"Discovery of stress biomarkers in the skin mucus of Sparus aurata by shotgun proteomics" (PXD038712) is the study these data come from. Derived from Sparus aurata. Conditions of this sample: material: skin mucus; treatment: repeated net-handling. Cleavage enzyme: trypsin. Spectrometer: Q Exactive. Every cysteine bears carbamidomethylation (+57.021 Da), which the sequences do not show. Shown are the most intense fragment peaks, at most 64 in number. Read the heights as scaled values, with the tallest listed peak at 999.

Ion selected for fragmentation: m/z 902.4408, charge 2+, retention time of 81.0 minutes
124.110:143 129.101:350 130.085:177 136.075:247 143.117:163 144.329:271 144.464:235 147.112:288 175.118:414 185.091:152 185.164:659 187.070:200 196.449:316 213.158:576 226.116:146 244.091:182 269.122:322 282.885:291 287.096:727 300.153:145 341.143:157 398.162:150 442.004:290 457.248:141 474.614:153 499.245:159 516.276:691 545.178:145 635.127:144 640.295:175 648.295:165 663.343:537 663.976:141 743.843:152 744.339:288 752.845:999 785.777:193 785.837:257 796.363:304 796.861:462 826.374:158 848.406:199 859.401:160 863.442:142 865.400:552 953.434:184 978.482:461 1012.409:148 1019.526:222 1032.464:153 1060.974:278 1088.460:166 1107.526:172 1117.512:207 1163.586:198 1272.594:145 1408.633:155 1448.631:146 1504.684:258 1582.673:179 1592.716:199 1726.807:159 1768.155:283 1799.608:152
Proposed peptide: LVSPGNEELSDFPNGTK
Reliability: 0.99
Modifications: none
Chemical formula: C78H122N20O29
Monoisotopic mass: 1802.8687 Da
Backbone bonds with an ion: 8 of 16
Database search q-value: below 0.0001
Peak assignments:
y1-H2O: 129.10
y1-NH3: 130.09
y1: 147.11
a2: 185.16
b2: 213.16
internal PGN: 269.12
internal PGNE: 398.16
y5-NH3: 499.25
y5: 516.28
y6: 663.34
y14-H2O++: 743.84
y14-NH3++: 744.34
y14++: 752.85
y15++: 796.36
y15++ M+1: 796.86
y8: 865.40
y9: 978.48
y10: 1107.53
y14: 1504.68